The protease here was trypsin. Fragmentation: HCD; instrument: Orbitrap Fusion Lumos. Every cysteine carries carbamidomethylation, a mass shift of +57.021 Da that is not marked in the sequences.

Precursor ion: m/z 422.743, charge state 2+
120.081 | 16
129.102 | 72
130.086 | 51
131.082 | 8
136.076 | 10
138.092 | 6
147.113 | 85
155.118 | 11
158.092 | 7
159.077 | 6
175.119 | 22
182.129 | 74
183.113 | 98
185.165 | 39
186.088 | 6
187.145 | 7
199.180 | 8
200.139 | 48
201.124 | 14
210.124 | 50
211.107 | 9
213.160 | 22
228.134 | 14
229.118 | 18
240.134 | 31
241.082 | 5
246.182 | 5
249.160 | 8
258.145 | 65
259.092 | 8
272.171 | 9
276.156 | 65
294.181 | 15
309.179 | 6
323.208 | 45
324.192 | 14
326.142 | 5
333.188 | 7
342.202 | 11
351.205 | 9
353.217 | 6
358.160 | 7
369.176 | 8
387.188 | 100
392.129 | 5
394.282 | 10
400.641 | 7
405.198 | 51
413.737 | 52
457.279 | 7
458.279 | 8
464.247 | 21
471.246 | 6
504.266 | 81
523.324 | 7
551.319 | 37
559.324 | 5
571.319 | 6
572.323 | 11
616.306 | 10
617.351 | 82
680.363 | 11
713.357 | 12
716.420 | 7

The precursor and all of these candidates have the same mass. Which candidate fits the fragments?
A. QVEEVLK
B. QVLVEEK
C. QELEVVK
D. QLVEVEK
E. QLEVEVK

B, sequence QVLVEEK.

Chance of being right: 0.99
Ion assignments: 129.102 is y1-H2O | 130.086 is y1-NH3 | 147.113 is y1 | 185.165 is int(VL-CO) | 200.139 is a2 | 201.124 is int(VE-CO) | 210.124 is b2-H2O | 211.107 is b2-NH3 | 213.160 is int(VL) | 228.134 is b2 | 229.118 is int(VE) | 241.082 is int(EE-H2O) | 258.145 is y2-H2O | 259.092 is int(EE) | 276.156 is y2 | 309.179 is y5²⁺ | 323.208 is b3-H2O | 324.192 is b3-NH3 | 342.202 is int(LVE) | 358.160 is int(VEE) | 387.188 is y3-H2O | 405.198 is y3 | 413.737 is p-H2O²⁺ | 471.246 is int(LVEE) | 504.266 is y4 | 551.319 is b5-H2O | 617.351 is y5 | 680.363 is b6-H2O | 716.420 is y6